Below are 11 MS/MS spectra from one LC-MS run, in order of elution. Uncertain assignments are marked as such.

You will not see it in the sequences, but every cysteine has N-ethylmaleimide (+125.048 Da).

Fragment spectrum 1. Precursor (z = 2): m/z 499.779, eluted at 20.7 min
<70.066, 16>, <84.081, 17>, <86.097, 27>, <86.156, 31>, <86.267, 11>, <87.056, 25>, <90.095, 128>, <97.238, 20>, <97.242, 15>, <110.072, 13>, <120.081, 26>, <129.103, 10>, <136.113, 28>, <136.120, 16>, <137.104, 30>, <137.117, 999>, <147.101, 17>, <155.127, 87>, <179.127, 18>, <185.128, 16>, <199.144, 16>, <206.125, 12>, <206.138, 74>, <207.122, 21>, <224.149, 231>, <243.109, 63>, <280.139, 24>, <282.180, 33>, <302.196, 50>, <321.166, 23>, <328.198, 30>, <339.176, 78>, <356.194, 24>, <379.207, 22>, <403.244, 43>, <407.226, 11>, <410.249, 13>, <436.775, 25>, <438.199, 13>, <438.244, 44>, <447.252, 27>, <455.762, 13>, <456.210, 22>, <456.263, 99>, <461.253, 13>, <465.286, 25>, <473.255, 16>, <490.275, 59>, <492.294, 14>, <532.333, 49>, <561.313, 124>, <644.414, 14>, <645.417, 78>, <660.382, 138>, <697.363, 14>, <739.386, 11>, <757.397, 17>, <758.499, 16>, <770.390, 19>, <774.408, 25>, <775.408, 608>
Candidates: {"SK[Label:13C(6)15N(2)]DVASTFK[Label:13C(6)15N(2)]": 0.99}
Chemical formula: C31[13C]12H71N7[15N]4O15
Calculated monoisotopic mass: 997.5415 Da
Explained peaks:
| m/z | ion |
|---|---|
| 155.127 | y1 |
| 302.196 | y2 |
| 403.244 | y3 |
| 490.275 | y4 |
| 561.313 | y5 |
| 660.382 | y6 |
| 775.408 | y7 |
| 456.263 | y8^2 |
| 224.149 | b2 |
| 339.176 | b3 |
| 438.244 | b4 |
| 697.363 | b7 |
| 137.117 | y1-H2O |
| 757.397 | y7-H2O |
| 379.207 | y7-H2O^2 |
| 206.138 | b2-H2O |
| 207.122 | b2-NH3 |
| 321.166 | b3-H2O |
| 410.249 | a4 |
| 120.081 | F immonium |

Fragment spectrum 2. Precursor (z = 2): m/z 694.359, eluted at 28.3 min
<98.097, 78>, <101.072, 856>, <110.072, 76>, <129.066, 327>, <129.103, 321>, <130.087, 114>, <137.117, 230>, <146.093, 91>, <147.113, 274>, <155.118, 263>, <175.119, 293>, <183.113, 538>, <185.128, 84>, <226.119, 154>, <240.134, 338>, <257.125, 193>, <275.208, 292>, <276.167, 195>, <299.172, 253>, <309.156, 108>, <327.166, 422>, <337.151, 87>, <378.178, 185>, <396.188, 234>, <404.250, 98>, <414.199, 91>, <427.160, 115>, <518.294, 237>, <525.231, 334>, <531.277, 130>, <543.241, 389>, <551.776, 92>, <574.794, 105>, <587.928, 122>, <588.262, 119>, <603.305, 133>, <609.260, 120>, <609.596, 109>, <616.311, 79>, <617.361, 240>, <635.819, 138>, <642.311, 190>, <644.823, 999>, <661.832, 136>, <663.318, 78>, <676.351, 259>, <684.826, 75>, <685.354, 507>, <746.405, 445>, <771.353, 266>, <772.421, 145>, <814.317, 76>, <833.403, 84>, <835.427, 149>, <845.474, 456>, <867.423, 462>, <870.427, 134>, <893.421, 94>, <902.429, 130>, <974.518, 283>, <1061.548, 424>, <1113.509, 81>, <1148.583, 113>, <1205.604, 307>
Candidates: {"[Delta:H(2)C(2)]-VGGSSEVEVNEKK": 0.65, "another sequence or form": 0.35}
Explained peaks:
| m/z | ion |
|---|---|
| 147.113 | y1 |
| 275.208 | y2 |
| 404.250 | y3 |
| 518.294 | y4 |
| 617.361 | y5 |
| 746.405 | y6 |
| 845.474 | y7 |
| 974.518 | y8 |
| 1061.548 | y9 |
| 531.277 | y9^2 |
| 1148.583 | y10 |
| 574.794 | y10^2 |
| 1205.604 | y11 |
| 603.305 | y11^2 |
| 183.113 | b2 |
| 240.134 | b3 |
| 327.166 | b4 |
| 414.199 | b5 |
| 543.241 | b6 |
| 642.311 | b7 |
| 771.353 | b8 |
| 870.427 | b9 |
| 1113.509 | b11 |
| 129.103 | y1-H2O |
| 130.087 | y1-NH3 |
| 309.156 | b4-H2O |
| 396.188 | b5-H2O |
| 525.231 | b6-H2O |
| 98.097 | a1 |
| 155.118 | a2 |
| 299.172 | a4 |
| 685.354 | prec-H2O^2 |

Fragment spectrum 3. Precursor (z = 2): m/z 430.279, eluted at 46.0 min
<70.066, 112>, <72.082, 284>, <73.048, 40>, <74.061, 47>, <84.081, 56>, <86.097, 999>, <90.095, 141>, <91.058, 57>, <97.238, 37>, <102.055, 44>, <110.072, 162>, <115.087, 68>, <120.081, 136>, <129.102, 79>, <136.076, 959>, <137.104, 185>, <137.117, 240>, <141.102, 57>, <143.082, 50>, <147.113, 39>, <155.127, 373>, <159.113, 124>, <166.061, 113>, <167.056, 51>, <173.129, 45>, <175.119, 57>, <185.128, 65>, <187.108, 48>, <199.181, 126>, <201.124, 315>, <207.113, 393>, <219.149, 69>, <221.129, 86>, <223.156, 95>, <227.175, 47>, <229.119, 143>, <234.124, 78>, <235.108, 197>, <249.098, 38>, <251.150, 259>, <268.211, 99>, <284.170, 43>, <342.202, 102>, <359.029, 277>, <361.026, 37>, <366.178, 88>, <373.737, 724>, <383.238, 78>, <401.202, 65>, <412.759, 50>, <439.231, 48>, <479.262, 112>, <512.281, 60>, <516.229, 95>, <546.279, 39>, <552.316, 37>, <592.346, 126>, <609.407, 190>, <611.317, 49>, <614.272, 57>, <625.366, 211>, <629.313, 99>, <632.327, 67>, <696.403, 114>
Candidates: {"LHDILIK[Label:13C(6)15N(2)]": 0.99}
Chemical formula: C34[13C]6H70N8[15N]2O10
Calculated monoisotopic mass: 858.5418 Da
Organism: Drosophila melanogaster
Explained peaks:
| m/z | ion |
|---|---|
| 155.127 | y1 |
| 268.211 | y2 |
| 609.407 | y5 |
| 373.737 | y6^2 |
| 251.150 | b2 |
| 366.178 | b3 |
| 479.262 | b4 |
| 592.346 | b5 |
| 137.117 | y1-H2O |
| 223.156 | a2 |
| 342.202 | int(DIL) |
| 86.097 | L/I immonium |
| 110.072 | H immonium |

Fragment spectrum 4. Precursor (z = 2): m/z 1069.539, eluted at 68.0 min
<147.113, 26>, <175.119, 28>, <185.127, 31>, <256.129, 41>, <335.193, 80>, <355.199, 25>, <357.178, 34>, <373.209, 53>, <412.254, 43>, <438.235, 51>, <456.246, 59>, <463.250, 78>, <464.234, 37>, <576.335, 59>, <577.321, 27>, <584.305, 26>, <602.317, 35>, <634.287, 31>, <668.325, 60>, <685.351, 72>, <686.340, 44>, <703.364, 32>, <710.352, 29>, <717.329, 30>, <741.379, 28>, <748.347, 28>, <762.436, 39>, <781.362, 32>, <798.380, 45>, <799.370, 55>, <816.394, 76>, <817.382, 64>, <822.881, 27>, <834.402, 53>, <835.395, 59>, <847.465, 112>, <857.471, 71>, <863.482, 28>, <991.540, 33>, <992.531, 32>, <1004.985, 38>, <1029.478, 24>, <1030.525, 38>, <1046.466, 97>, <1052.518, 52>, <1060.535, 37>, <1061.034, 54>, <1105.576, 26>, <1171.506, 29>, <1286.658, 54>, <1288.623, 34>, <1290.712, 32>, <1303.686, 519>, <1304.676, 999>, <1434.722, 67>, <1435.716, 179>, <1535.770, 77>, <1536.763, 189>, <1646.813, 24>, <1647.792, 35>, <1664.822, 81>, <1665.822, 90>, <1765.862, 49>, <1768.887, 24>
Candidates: {"VTATTQTMPTN[Deamidated]QTSVIQSTK": 0.45, "VTATTQTMPTNQ[Deamidated]TSVIQSTK": 0.35, "another sequence or form": 0.20}
Explained peaks, assuming the first:
| m/z | ion |
|---|---|
| 147.113 | y1 |
| 335.193 | y3 |
| 463.250 | y4 |
| 576.335 | y5 |
| 762.436 | y7 |
| 863.482 | y8 |
| 991.540 | y9 |
| 1304.676 | y12 |
| 1435.716 | y13 |
| 1536.763 | y14 |
| 1664.822 | y15 |
| 1765.862 | y16 |
| 373.209 | b4 |
| 602.317 | b6 |
| 703.364 | b7 |
| 834.402 | b8 |
| 1286.658 | y12-H2O |
| 1646.813 | y15-H2O |
| 1647.792 | y15-NH3 |
| 355.199 | b4-H2O |
| 456.246 | b5-H2O |
| 584.305 | b6-H2O |
| 685.351 | b7-H2O |
| 686.340 | b7-NH3 |
| 816.394 | b8-H2O |
| 817.382 | b8-NH3 |
| 1060.535 | prec-H2O^2 |
| 1061.034 | prec-NH3^2 |
| 1665.822 | y15 iso1 |

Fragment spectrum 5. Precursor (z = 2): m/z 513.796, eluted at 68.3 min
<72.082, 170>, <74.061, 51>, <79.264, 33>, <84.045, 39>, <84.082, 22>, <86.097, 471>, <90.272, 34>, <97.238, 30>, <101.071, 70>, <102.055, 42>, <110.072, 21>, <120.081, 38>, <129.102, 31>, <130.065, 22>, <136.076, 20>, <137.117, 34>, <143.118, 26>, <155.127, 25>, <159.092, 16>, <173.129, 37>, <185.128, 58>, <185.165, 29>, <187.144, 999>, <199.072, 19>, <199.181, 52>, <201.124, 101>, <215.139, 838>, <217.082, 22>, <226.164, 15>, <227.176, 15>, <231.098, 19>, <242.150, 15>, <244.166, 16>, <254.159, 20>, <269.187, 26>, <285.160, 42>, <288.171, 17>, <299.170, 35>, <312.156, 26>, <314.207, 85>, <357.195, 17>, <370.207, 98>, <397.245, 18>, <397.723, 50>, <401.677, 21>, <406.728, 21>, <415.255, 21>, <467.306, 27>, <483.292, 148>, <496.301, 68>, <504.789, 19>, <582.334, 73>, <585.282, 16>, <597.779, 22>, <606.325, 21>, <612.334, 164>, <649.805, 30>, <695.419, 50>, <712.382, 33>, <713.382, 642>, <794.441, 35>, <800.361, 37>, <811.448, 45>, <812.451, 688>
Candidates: {"TLVTELANR[Label:13C(6)15N(4)]": 0.99}
Chemical formula: C37[13C]6H77N9[15N]4O15
Calculated monoisotopic mass: 1025.5745 Da
Organism: Drosophila melanogaster
Explained peaks:
| m/z | ion |
|---|---|
| 185.128 | y1 |
| 299.170 | y2 |
| 370.207 | y3 |
| 483.292 | y4 |
| 242.150 | y4^2 |
| 612.334 | y5 |
| 713.382 | y6 |
| 357.195 | y6^2 |
| 812.451 | y7 |
| 406.728 | y7^2 |
| 215.139 | b2 |
| 314.207 | b3 |
| 415.255 | b4 |
| 794.441 | y7-H2O |
| 397.723 | y7-H2O^2 |
| 397.245 | b4-H2O |
| 74.061 | a1 |
| 187.144 | a2 |
| 504.789 | prec-H2O^2 |
| 173.129 | int(VT-CO) |
| 201.124 | int(VT) |
| 231.098 | int(TE) |
| 72.082 | V immonium |
| 84.045 | E-H2O immonium |
| 86.097 | L/I immonium |
| 102.055 | E immonium |

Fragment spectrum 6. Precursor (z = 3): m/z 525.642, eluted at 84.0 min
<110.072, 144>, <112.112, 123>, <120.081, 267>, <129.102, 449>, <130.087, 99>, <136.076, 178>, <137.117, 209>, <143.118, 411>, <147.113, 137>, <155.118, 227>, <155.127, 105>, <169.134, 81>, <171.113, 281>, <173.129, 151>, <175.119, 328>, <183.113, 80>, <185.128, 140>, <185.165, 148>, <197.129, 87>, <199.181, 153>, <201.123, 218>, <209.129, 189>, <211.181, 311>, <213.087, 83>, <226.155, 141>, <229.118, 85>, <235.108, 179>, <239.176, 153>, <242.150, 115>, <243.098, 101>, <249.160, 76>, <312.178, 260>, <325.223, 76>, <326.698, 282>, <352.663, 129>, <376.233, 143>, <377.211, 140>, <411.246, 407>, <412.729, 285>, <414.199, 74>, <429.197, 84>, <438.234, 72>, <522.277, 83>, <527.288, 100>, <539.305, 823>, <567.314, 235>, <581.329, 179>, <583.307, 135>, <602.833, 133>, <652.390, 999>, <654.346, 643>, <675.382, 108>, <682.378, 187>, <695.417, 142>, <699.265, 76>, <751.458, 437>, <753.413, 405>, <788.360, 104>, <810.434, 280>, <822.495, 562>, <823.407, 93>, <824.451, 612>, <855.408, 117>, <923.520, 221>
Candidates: {"[Delta:H(2)C(2)]-AKVEEAVAVLQVHR": 0.70, "another sequence or form": 0.30}
Explained peaks:
| m/z | ion |
|---|---|
| 175.119 | y1 |
| 312.178 | y2 |
| 411.246 | y3 |
| 539.305 | y4 |
| 652.390 | y5 |
| 326.698 | y5^2 |
| 751.458 | y6 |
| 376.233 | y6^2 |
| 822.495 | y7 |
| 675.382 | y12^2 |
| 226.155 | b2 |
| 325.223 | b3 |
| 583.307 | b5 |
| 654.346 | b6 |
| 753.413 | b7 |
| 377.211 | b7^2 |
| 824.451 | b8 |
| 412.729 | b8^2 |
| 923.520 | b9 |
| 522.277 | y4-NH3 |
| 209.129 | b2-NH3 |
| 143.118 | int(AV-CO) |
| 171.113 | int(AV) |
| 201.123 | int(VE-CO) |
| 229.118 | int(VE) |
| 242.150 | int(LQ) |
| 429.197 | int(VEEA) |
| 110.072 | H immonium |

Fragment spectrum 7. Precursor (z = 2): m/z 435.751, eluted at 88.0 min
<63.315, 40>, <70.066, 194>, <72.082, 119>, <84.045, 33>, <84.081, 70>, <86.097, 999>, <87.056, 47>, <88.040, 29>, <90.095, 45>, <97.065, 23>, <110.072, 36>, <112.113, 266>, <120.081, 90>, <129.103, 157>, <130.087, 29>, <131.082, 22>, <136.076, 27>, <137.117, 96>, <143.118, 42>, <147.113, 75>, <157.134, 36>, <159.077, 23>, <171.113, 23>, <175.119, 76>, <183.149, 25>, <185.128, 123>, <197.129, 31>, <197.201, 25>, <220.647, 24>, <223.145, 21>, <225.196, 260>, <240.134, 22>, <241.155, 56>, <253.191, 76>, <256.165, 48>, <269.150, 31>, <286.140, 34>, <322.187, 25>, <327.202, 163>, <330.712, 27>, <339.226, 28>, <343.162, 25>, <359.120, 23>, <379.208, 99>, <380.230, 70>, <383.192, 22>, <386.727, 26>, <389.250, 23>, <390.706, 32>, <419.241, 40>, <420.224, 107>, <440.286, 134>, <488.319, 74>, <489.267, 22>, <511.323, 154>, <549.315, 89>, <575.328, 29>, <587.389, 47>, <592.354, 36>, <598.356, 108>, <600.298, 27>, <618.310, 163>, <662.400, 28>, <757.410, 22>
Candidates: unknown

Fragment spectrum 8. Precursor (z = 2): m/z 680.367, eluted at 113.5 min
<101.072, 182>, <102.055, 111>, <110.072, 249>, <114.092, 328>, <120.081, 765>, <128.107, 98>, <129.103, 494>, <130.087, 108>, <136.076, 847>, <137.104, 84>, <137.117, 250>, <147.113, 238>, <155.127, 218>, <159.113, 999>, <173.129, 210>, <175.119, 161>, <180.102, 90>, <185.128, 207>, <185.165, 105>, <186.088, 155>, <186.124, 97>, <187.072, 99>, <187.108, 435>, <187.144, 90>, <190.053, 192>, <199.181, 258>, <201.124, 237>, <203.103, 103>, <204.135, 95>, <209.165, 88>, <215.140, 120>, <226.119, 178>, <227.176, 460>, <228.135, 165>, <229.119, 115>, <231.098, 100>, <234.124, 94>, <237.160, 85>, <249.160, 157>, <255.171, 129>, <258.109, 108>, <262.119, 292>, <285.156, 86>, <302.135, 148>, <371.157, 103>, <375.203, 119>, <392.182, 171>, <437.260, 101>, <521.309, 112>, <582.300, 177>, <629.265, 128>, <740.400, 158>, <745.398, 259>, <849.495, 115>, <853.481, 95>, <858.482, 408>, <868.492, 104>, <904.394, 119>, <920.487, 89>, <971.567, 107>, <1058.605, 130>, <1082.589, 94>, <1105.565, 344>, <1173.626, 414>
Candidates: {"SVDSLLNFETVK[Label:13C(6)15N(2)]": 0.99}
Chemical formula: C54[13C]6H98N12[15N]2O21
Calculated monoisotopic mass: 1358.7173 Da
Organism: Drosophila melanogaster
Explained peaks:
| m/z | ion |
|---|---|
| 155.127 | y1 |
| 745.398 | y6 |
| 858.482 | y7 |
| 971.567 | y8 |
| 1058.605 | y9 |
| 1173.626 | y10 |
| 187.108 | b2 |
| 302.135 | b3 |
| 137.117 | y1-H2O |
| 371.157 | b4-H2O |
| 159.113 | a2 |
| 375.203 | int(LNF) |
| 102.055 | E immonium |
| 120.081 | F immonium |

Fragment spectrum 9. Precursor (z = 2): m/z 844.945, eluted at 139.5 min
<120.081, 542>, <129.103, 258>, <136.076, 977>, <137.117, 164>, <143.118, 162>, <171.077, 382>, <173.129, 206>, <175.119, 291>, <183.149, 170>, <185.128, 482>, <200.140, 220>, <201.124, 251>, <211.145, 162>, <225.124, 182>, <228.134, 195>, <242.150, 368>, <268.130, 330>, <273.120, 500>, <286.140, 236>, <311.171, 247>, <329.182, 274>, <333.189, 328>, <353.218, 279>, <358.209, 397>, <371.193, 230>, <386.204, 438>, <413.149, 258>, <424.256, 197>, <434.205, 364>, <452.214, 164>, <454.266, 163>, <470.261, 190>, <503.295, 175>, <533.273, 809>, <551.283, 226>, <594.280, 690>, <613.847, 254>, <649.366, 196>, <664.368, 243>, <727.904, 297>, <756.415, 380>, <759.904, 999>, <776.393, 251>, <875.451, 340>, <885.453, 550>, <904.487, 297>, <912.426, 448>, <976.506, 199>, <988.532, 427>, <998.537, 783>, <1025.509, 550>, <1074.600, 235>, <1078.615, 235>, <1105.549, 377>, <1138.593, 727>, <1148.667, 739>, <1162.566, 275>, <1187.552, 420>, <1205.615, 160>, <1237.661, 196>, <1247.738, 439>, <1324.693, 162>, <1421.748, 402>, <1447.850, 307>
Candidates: {"[Delta:H(2)C(2)]-SGPPSVLIDM[Oxidation]FGISAR": 0.85, "another sequence or form": 0.15}
Calculated monoisotopic mass: 1687.8603 Da
Organism: Drosophila melanogaster
Explained peaks:
| m/z | ion |
|---|---|
| 175.119 | y1 |
| 333.189 | y3 |
| 503.295 | y5 |
| 912.426 | y8 |
| 1025.509 | y9 |
| 1138.593 | y10 |
| 1237.661 | y11 |
| 1324.693 | y12 |
| 1421.748 | y13 |
| 759.904 | y14^2 |
| 171.077 | b2 |
| 268.130 | b3 |
| 452.214 | b5 |
| 551.283 | b6 |
| 664.368 | b7 |
| 1074.600 | y10-CH4SO |
| 727.904 | y14-CH4SO^2 |
| 434.205 | b5-H2O |
| 533.273 | b6-H2O |
| 329.182 | int(GISA) |
| 120.081 | F immonium |

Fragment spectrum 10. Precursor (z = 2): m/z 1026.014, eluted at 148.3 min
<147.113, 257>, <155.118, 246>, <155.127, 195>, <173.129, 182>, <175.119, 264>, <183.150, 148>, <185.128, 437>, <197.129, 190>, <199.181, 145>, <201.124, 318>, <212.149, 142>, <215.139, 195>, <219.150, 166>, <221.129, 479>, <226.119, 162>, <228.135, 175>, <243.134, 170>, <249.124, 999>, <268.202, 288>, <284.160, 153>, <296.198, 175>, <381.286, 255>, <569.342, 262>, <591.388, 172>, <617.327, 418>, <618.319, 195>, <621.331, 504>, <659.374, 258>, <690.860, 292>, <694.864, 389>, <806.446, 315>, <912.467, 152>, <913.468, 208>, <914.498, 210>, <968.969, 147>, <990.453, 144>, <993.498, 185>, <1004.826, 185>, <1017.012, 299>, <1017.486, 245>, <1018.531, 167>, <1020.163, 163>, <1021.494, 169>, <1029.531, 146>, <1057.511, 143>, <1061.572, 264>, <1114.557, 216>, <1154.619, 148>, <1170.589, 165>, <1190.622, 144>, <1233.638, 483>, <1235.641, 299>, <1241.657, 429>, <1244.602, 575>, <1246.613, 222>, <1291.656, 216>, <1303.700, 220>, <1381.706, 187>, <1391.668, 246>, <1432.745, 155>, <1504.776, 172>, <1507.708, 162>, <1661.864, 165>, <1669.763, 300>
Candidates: {"VTTMDAELEFAIQSTTTGK[Label:13C(6)15N(2)]": 0.85, "another sequence or form": 0.15}
Chemical formula: C81[13C]6H143N19[15N]2O33S
Calculated monoisotopic mass: 2050.0020 Da
Explained peaks:
| m/z | ion |
|---|---|
| 155.127 | y1 |
| 212.149 | y2 |
| 914.498 | y9 |
| 1061.572 | y10 |
| 1190.622 | y11 |
| 1303.700 | y12 |
| 1432.745 | y13 |
| 201.124 | b2 |
| 990.453 | b9 |
| 284.160 | b3-H2O |
| 173.129 | a2 |
| 1017.012 | prec-H2O^2 |

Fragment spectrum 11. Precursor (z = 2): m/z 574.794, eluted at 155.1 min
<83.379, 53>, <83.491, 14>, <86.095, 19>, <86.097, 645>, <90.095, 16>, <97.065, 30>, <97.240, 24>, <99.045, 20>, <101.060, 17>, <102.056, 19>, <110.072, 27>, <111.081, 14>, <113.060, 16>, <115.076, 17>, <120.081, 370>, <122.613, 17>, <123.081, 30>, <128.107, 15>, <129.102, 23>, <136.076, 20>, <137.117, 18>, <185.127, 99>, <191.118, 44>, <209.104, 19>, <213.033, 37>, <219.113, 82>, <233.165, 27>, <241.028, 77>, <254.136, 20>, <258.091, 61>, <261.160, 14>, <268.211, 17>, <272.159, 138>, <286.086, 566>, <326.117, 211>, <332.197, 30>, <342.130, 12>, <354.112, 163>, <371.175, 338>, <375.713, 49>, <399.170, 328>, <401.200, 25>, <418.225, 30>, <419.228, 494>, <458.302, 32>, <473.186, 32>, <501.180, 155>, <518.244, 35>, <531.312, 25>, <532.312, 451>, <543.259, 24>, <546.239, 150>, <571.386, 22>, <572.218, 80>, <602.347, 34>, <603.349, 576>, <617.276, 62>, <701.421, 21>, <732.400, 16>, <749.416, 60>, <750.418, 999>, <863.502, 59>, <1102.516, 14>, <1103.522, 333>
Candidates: {"CGIFAIFSR[Label:13C(6)15N(4)]": 0.99}
Chemical formula: C47[13C]6H79N9[15N]4O13S
Calculated monoisotopic mass: 1147.5724 Da
Organism: Drosophila melanogaster
Explained peaks:
| m/z | ion |
|---|---|
| 185.127 | y1 |
| 272.159 | y2 |
| 419.228 | y3 |
| 532.312 | y4 |
| 603.349 | y5 |
| 750.418 | y6 |
| 375.713 | y6^2 |
| 863.502 | y7 |
| 286.086 | b2 |
| 399.170 | b3 |
| 546.239 | b4 |
| 617.276 | b5 |
| 732.400 | y6-H2O |
| 258.091 | a2 |
| 371.175 | a3 |
| 518.244 | a4 |
| 191.118 | int(FA-CO) |
| 219.113 | int(FA) |
| 233.165 | int(IF-CO) |
| 261.160 | int(IF) |
| 332.197 | int(IFA) |
| 86.097 | L/I immonium |
| 120.081 | F immonium |

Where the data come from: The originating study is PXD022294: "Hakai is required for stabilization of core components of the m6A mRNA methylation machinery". Sample source (organism): Drosophila melanogaster. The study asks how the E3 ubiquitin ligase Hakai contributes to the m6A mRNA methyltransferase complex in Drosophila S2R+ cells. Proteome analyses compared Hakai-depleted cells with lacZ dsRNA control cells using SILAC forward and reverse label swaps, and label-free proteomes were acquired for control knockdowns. Sample conditions: strain: S2R+; material: cells; silac mix: Hakai knockdown (heavy) vs lacZ control knockdown (light), forward. Proteolytic enzyme: trypsin. Fragmentation: HCD; instrument: Q Exactive Plus.